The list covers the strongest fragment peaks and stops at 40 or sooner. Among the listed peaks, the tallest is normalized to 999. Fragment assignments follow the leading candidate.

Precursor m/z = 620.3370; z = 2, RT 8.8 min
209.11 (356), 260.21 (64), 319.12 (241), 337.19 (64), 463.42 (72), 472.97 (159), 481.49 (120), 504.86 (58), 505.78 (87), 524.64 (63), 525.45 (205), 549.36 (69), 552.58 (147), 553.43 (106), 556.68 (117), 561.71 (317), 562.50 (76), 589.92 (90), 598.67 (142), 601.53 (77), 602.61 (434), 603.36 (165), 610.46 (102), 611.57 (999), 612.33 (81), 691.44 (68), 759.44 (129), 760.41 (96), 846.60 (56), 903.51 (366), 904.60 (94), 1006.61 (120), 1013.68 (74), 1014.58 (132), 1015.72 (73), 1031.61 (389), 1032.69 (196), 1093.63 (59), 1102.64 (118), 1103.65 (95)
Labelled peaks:
260.21: y2 +LK
549.36: y5 +STT
759.44: y7 +PL
846.60: y8 +S
903.51: y9 +G
1031.61: y10 +Q
1102.64: y11 +A
209.11: b2 +HA
337.19: b3 +Q
691.44: b7
1093.63: b11
1013.68: y10-H2O
1014.58: y10-NH3
319.12: b3-H2O
463.42: b5-H2O
611.57: precursor-H2O^2
904.60: y9 iso1
1015.72: y10-NH3 iso1
1032.69: y10 iso1
1103.65: y11 iso1
Peptide call: HAQGSPLSTTLK
Est. probability: 0.99
Elemental formula: C53H90N16O18
Monoisotopic mass: 1238.6619 Da
Precursor mass error: -2.0 ppm
Intensity explained: 57%
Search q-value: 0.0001
Protein: RNA helicase (Tb04.2H8.840, Q583X9)
Measured neutral mass: 1238.659 Da
Order taken from the database: P6-L7, S8-T10

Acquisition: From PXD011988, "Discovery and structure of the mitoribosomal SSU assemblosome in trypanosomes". Source organism: Trypanosoma brucei brucei TREU927. The proteins had been digested by trypsin. The spectra were recorded on LTQ Orbitrap Elite. Expect fragment mass errors of up to 0.5 m/z.